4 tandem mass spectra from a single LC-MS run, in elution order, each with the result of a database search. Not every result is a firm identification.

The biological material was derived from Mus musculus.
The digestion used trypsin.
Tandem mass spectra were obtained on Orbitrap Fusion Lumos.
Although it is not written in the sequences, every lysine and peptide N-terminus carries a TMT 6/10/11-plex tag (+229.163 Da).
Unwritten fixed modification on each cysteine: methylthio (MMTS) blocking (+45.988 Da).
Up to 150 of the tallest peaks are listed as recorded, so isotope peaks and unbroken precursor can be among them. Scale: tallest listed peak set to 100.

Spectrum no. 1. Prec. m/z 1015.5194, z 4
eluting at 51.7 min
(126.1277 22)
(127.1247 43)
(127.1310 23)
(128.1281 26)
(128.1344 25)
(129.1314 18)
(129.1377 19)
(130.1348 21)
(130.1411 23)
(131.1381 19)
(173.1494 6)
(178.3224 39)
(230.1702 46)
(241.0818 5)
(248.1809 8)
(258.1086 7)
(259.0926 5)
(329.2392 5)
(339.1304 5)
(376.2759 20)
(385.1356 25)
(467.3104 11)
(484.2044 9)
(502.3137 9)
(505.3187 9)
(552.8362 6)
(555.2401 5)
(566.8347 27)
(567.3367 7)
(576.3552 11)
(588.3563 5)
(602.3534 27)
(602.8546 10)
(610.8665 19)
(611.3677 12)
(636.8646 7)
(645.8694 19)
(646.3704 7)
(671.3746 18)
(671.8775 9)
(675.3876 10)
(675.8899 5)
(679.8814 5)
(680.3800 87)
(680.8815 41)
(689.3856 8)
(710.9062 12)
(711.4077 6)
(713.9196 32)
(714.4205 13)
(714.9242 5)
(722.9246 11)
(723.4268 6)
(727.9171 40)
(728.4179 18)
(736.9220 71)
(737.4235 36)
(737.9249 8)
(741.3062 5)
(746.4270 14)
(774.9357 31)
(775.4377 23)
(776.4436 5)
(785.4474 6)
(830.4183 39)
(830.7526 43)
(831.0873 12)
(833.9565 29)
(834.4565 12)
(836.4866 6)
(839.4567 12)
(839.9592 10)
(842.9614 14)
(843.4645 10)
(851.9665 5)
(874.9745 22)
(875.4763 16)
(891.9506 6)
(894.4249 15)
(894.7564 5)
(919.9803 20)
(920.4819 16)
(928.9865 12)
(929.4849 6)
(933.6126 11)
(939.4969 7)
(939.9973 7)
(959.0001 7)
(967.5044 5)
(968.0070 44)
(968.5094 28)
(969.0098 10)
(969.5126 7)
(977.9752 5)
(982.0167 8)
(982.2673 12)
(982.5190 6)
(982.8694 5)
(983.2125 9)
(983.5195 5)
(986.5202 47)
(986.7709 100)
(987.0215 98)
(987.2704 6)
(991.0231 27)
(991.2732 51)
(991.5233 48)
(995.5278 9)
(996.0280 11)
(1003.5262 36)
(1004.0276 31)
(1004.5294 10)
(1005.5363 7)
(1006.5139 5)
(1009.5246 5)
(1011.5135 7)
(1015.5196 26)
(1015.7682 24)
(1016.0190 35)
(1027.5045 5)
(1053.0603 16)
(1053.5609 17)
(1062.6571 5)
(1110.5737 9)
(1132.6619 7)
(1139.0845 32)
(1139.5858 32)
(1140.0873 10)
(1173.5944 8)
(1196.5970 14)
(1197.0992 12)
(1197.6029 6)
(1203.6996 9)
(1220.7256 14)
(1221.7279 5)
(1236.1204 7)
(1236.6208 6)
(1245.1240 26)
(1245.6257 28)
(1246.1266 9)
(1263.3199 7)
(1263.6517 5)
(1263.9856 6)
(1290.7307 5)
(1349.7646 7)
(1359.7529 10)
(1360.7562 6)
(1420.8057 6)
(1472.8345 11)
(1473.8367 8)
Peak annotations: 376.2759 y1+ +K; 505.3187 y2+ +E; 576.3552 y3+ +A; 933.6126 y4+ +K; 467.3104 y4++; 1062.6571 y5+ +E; 1220.7256 y7+ +GT; 610.8665 y7++; 1349.7646 y8+ +E; 675.3876 y8++; 1420.8057 y9+ +A; 710.9062 y9++; 746.4270 y10++ +A; 774.9357 y11++ +G; 839.4567 y12++ +E; 874.9745 y13++ +A; 939.4969 y14++ +E; 968.0070 y15++ +G; 1003.5262 y16++ +A; 1053.0603 y17++ +V; 1110.5737 y18++ +D; 1139.0845 y19++ +G; 1196.5970 y20++ +N(deam); 1245.1240 y21++ +P; 830.4183 y21+++; 329.2392 b1+ +V; 502.3137 b5++; 1132.6619 b6+ +E; 566.8347 b6++; 1203.6996 b7+ +A; 602.3534 b7++; 1290.7307 b8+ +S; 645.8694 b8++; 891.9506 b12++; 977.9752 b14++ +GD; 1027.5045 b15++ +V; 959.0001 y15-H2O++; 1236.1204 y21-H2O++; 636.8646 b8-H2O++; 1359.7529 b9-H3PO4+; 680.3800 b9-H3PO4++; 1472.8345 b10-H3PO4+; 736.9220 b10-H3PO4++; 785.4474 b11-H3PO4++; 842.9614 b12-H3PO4++; 928.9865 b14-H3PO4++; 991.0231 parent-H3PO4++++; 1015.5196 parent++++; 241.0818 EE-H2O internal; 258.1086 AGE internal; 259.0926 EE internal; 385.1356 PN(deam)GD internal; 484.2044 PN(deam)GDV internal; 555.2401 PN(deam)GDVA internal; 588.3563 TEK internal; 230.1702 intact tag; 126.1277 reporter ion; 127.1247 reporter ion; 127.1310 reporter ion; 128.1281 reporter ion; 128.1344 reporter ion; 129.1314 reporter ion; 129.1377 reporter ion; 130.1348 reporter ion; 130.1411 reporter ion; 131.1381 reporter ion; 567.3367 b6++ isotope; 602.8546 b7++ isotope; 611.3677 y7++ isotope; 646.3704 b8++ isotope; 675.8899 y8++ isotope; 680.8815 b9-H3PO4++ isotope; 711.4077 y9++ isotope; 737.4235 b10-H3PO4++ isotope; 737.9249 b10-H3PO4++ 2nd isotope; 775.4377 y11++ isotope; 830.7526 y21+++ isotope; 831.0873 y21+++ 2nd isotope; 839.9592 y12++ isotope; 843.4645 b12-H3PO4++ isotope; 875.4763 y13++ isotope; 929.4849 b14-H3PO4++ isotope; 939.9973 y14++ isotope; 968.5094 y15++ isotope; 969.0098 y15++ 2nd isotope; 969.5126 y15++ 3rd isotope; 991.2732 parent-H3PO4++++ isotope; 991.5233 parent-H3PO4++++ 2nd isotope; 1004.0276 y16++ isotope; 1004.5294 y16++ 2nd isotope; 1015.7682 parent++++ isotope; 1016.0190 parent++++ 2nd isotope; 1053.5609 y17++ isotope; 1139.5858 y19++ isotope; 1140.0873 y19++ 2nd isotope; 1197.0992 y20++ isotope; 1197.6029 y20++ 2nd isotope; 1221.7279 y7+ isotope; 1236.6208 y21-H2O++ isotope; 1245.6257 y21++ isotope; 1246.1266 y21++ 2nd isotope; 1360.7562 b9-H3PO4+ isotope; 1473.8367 b10-H3PO4+ isotope
Best candidate: VTKSEEASS(ph)LPN(deam)GDVAGEAEGAAEGTEKAEK - very likely

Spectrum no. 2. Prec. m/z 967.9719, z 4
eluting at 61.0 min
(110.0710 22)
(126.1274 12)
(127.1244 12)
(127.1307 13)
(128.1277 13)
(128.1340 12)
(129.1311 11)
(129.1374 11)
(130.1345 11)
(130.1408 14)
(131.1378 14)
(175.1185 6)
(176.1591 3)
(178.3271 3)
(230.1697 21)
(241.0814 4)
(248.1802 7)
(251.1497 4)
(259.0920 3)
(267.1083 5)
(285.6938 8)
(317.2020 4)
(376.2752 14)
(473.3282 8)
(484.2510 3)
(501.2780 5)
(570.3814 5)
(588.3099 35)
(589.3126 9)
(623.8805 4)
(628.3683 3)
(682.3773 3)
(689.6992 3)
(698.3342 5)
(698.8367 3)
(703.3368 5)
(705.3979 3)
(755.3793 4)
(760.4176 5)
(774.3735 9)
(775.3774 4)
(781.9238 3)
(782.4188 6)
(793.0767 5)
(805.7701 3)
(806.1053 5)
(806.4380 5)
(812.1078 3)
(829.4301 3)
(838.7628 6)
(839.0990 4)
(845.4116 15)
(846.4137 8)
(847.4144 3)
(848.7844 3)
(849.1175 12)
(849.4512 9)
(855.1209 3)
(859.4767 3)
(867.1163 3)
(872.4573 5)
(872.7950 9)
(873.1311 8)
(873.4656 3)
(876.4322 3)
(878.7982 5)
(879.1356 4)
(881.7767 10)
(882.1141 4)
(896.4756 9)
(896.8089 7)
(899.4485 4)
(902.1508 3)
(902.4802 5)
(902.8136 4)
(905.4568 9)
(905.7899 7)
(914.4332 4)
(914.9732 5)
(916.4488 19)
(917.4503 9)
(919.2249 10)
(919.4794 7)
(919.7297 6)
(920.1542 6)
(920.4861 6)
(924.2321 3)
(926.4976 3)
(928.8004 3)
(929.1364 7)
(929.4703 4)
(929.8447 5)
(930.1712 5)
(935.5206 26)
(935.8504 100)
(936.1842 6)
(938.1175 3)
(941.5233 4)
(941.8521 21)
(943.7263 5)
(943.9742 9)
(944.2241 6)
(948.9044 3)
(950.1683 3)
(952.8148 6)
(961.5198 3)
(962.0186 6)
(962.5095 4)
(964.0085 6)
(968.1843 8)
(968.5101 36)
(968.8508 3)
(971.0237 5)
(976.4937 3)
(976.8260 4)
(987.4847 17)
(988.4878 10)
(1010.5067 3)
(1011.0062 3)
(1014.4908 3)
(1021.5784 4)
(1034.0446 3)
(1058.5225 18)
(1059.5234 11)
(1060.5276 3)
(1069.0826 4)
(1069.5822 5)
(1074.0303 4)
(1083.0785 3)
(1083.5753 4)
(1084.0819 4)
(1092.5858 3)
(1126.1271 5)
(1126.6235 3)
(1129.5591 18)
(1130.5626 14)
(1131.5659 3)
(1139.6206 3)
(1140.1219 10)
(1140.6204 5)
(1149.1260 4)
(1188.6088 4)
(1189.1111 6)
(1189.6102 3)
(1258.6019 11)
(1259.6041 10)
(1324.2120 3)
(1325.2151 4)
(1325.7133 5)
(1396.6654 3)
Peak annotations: 175.1185 y1+ +R; 501.2780 y5+; 588.3099 y6+ +S; 703.3368 y7+ +D; 774.3735 y8+ +A; 845.4116 y9+ +A; 916.4488 y10+ +A; 987.4847 y11+ +A; 1058.5225 y12+ +A; 1129.5591 y13+ +A; 1258.6019 y14+ +E; 698.3342 y15++ +H; 876.4322 y19++; 317.2020 b1+ +S; 484.2510 y5-NH3+; 1010.5067 b16-H3PO4++; 1188.6088 b20-H3PO4++; 110.0710 imm H; 230.1697 intact tag; 126.1274 reporter ion; 127.1244 reporter ion; 127.1307 reporter ion; 128.1277 reporter ion; 128.1340 reporter ion; 129.1311 reporter ion; 129.1374 reporter ion; 130.1345 reporter ion; 130.1408 reporter ion; 131.1378 reporter ion; 589.3126 y6+ isotope; 698.8367 y15++ isotope; 775.3774 y8+ isotope; 846.4137 y9+ isotope; 847.4144 y9+ 2nd isotope; 917.4503 y10+ isotope; 988.4878 y11+ isotope; 1011.0062 b16-H3PO4++ isotope; 1059.5234 y12+ isotope; 1060.5276 y12+ 2nd isotope; 1130.5626 y13+ isotope; 1131.5659 y13+ 2nd isotope; 1189.1111 b20-H3PO4++ isotope; 1189.6102 b20-H3PO4++ 2nd isotope; 1259.6041 y14+ isotope
Best candidate: SPLRT(ph)SLASLRS(ph)EQSN(deam)GSVLHEAAAAAADSPAGTR - toss-up

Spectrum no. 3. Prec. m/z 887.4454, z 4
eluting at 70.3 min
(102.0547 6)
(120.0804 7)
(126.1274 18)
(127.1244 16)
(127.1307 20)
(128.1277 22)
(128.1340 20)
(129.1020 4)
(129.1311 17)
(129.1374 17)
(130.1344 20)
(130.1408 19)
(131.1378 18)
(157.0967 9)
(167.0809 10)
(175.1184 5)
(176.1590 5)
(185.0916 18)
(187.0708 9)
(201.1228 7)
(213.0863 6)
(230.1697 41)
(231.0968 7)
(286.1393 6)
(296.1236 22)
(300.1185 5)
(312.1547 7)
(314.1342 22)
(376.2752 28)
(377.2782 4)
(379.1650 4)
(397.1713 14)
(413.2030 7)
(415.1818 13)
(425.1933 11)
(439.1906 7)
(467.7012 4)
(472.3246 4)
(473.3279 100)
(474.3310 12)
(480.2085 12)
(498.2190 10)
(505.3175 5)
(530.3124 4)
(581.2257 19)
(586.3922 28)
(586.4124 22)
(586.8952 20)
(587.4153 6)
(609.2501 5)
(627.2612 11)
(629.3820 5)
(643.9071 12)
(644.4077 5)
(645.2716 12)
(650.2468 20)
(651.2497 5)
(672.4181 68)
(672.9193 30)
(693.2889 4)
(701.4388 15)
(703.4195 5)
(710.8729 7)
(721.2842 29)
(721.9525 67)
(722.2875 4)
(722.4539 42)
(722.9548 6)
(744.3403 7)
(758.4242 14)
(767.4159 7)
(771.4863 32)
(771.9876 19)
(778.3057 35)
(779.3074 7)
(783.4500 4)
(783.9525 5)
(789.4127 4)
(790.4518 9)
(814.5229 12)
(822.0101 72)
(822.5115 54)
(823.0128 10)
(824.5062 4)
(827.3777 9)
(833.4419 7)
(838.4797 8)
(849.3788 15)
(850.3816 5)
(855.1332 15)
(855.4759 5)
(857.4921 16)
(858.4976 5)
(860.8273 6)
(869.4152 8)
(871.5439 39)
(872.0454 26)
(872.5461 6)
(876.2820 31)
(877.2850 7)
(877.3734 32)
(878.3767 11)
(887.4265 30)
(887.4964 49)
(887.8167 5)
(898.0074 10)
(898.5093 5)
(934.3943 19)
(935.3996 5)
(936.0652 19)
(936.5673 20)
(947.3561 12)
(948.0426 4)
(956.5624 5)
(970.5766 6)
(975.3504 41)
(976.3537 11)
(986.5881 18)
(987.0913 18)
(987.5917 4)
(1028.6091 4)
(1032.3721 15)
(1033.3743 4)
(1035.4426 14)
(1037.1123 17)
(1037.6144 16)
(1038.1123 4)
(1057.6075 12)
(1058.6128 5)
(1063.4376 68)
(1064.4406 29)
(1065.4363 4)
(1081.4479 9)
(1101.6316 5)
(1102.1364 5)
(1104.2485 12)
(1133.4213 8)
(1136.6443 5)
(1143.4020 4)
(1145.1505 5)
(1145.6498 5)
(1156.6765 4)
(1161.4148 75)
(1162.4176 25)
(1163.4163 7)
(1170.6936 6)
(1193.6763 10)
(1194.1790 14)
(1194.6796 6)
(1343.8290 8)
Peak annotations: 376.2752 y1+ +K; 473.3279 y2+ +P; 586.4124 y3+ +I; 701.4388 y4+ +D; 814.5229 y5+ +L; 586.3922 y6++ +K; 643.9071 y7++ +D; 1343.8290 y8+ +G; 672.4181 y8++; 721.9525 y9++ +V; 771.4863 y10++ +V; 822.0101 y11++ +T; 871.5439 y12++ +V; 936.0652 y13++ +E; 986.5881 y14++ +T; 1037.1123 y15++ +T; 1101.6316 y16++ +E; 1145.1505 y17++ +S; 1193.6763 y18++ +P; 379.1650 b1+ +C; 581.2257 b3+ +SN(deam); 876.2820 b6+ +S(ph)AG; 975.3504 b7+ +V; 1032.3721 b8+ +G; 1161.4148 b9+ +E; 1028.6091 y15-NH3++; 1136.6443 y17-NH3++; 650.2468 b4-H3PO4+; 721.2842 b5-H3PO4+; 778.3057 b6-H3PO4+; 877.3734 b7-H3PO4+; 934.3943 b8-H3PO4+; 1063.4376 b9-H3PO4+; 1143.4020 b9-H2O+; 947.3561 a7+; 1133.4213 a9+; 129.1020 GV-CO internal; 157.0967 GV internal; 167.0809 PS-H2O internal; 185.0916 PS internal; 187.0708 GE internal; 201.1228 VT internal; 213.0863 ET-H2O internal; 231.0968 ET internal; 286.1393 VGE internal; 296.1236 EPS-H2O internal; 314.1342 EPS internal; 415.1818 PSET internal; 530.3124 GDK internal; 629.3820 VGDK internal; 645.2716 PSETTE internal; 102.0547 imm E; 230.1697 intact tag; 126.1274 reporter ion; 127.1244 reporter ion; 127.1307 reporter ion; 128.1277 reporter ion; 128.1340 reporter ion; 129.1311 reporter ion; 129.1374 reporter ion; 130.1344 reporter ion; 130.1408 reporter ion; 131.1378 reporter ion; 377.2782 y1+ isotope; 474.3310 y2+ isotope; 586.8952 y6++ isotope; 587.4153 y3+ isotope; 644.4077 y7++ isotope; 651.2497 b4-H3PO4+ isotope; 672.9193 y8++ isotope; 722.2875 b5-H3PO4+ isotope; 722.4539 y9++ isotope; 722.9548 y9++ 2nd isotope; 771.9876 y10++ isotope; 779.3074 b6-H3PO4+ isotope; 822.5115 y11++ isotope; 823.0128 y11++ 2nd isotope; 872.0454 y12++ isotope; 872.5461 y12++ 2nd isotope; 877.2850 b6+ isotope; 878.3767 b7-H3PO4+ isotope; 935.3996 b8-H3PO4+ isotope; 936.5673 y13++ isotope; 976.3537 b7+ isotope; 987.0913 y14++ isotope; 987.5917 y14++ 2nd isotope; 1033.3743 b8+ isotope; 1037.6144 y15++ isotope; 1038.1123 y15++ 2nd isotope; 1064.4406 b9-H3PO4+ isotope; 1065.4363 b9-H3PO4+ 2nd isotope; 1102.1364 y16++ isotope; 1145.6498 y17++ isotope; 1162.4176 b9+ isotope; 1163.4163 b9+ 2nd isotope; 1194.1790 y18++ isotope; 1194.6796 y18++ 2nd isotope
Best candidate: CSN(deam)S(ph)AGVGEPSETTEVTVVGDKLDIPK - very likely

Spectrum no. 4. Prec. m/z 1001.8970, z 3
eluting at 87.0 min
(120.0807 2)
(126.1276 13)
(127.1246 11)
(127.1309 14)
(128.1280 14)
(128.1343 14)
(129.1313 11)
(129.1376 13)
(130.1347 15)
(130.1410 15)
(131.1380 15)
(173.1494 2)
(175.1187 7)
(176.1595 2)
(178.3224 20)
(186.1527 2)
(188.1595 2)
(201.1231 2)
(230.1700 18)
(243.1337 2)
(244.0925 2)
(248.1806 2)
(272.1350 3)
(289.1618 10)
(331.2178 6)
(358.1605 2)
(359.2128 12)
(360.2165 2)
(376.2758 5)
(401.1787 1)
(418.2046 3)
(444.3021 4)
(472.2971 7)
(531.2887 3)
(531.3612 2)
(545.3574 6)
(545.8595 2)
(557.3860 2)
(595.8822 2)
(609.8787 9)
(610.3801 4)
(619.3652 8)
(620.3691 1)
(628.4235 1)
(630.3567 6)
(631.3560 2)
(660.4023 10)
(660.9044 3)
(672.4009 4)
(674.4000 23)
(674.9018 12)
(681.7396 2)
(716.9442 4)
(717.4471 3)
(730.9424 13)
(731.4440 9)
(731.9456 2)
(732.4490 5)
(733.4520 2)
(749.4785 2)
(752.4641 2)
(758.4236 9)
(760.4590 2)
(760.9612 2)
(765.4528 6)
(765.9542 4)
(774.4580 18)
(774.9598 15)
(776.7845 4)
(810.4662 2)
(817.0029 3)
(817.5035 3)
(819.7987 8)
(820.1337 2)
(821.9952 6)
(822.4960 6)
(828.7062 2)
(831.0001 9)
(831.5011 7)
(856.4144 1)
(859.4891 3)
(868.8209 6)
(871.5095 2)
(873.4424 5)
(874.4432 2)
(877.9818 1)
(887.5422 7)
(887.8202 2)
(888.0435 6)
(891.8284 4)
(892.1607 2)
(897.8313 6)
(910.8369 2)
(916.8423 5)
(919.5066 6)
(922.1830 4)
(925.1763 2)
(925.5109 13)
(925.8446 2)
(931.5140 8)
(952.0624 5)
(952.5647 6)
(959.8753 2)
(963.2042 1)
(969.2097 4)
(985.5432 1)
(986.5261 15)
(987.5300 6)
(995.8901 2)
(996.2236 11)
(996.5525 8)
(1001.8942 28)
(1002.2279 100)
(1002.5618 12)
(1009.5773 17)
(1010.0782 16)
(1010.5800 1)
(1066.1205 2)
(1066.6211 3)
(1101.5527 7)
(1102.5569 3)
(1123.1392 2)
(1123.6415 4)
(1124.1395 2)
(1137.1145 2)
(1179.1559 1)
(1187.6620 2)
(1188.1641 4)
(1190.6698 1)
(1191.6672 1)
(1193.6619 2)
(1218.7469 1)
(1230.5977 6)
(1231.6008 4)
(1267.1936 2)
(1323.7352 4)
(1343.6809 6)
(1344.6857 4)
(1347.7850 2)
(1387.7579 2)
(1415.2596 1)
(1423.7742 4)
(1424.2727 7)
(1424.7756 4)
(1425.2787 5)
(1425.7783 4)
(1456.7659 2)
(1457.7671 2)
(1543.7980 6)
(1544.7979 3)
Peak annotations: 175.1187 y1+ +R; 289.1618 y2+ +N; 418.2046 y3+ +E; 531.2887 y4+ +I; 630.3567 y5+ +V; 873.4424 y7+ +N(deam)Q; 986.5261 y8+ +L; 1101.5527 y9+ +D; 1230.5977 y10+ +E; 1343.6809 y11+ +L; 1456.7659 y12+ +L; 1543.7980 y13+ +S; 359.2128 b1+ +E; 472.2971 b2+ +L; 619.3652 b3+ +F; 545.3574 b5++ +LK; 1218.7469 b6+ +E; 609.8787 b6++; 1347.7850 b7+ +E; 674.4000 b7++; 730.9424 b8++ +I; 774.4580 b9++ +S; 831.0001 b10++ +L; 887.5422 b11++ +L; 952.0624 b12++ +E; 1009.5773 b13++ +D; 1066.1205 b14++ +L; 1123.6415 b15++ +N(deam); 1187.6620 b16++ +Q; 272.1350 y2-NH3+; 401.1787 y3-NH3+; 856.4144 y7-NH3+; 765.4528 b9-H2O++; 821.9952 b10-H2O++; 1179.1559 b16-NH3++; 331.2178 a1+; 444.3021 a2+; 995.8901 parent-H2O+++; 996.2236 parent-NH3+++; 1001.8942 parent+++; 201.1231 IS internal; 243.1337 EI internal; 244.0925 N(deam)Q internal; 358.1605 LED internal; 120.0807 imm F; 230.1700 intact tag; 126.1276 reporter ion; 127.1246 reporter ion; 127.1309 reporter ion; 128.1280 reporter ion; 128.1343 reporter ion; 129.1313 reporter ion; 129.1376 reporter ion; 130.1347 reporter ion; 130.1410 reporter ion; 131.1380 reporter ion; 360.2165 b1+ isotope; 545.8595 b5++ isotope; 610.3801 b6++ isotope; 620.3691 b3+ isotope; 631.3560 y5+ isotope; 674.9018 b7++ isotope; 731.4440 b8++ isotope; 731.9456 b8++ 2nd isotope; 765.9542 b9-H2O++ isotope; 774.9598 b9++ isotope; 822.4960 b10-H2O++ isotope; 831.5011 b10++ isotope; 874.4432 y7+ isotope; 888.0435 b11++ isotope; 952.5647 b12++ isotope; 987.5300 y8+ isotope; 996.5525 parent-NH3+++ isotope; 1010.0782 b13++ isotope; 1010.5800 b13++ 2nd isotope; 1066.6211 b14++ isotope; 1102.5569 y9+ isotope; 1124.1395 b15++ isotope; 1188.1641 b16++ isotope; 1231.6008 y10+ isotope; 1344.6857 y11+ isotope; 1457.7671 y12+ isotope; 1544.7979 y13+ isotope
Best candidate: ELFLKEEISLLEDLN(deam)QVIENR - likely / ELFLKEEISLLEDLNQ(deam)VIENR - long shot
Same sequence; the site is what is uncertain.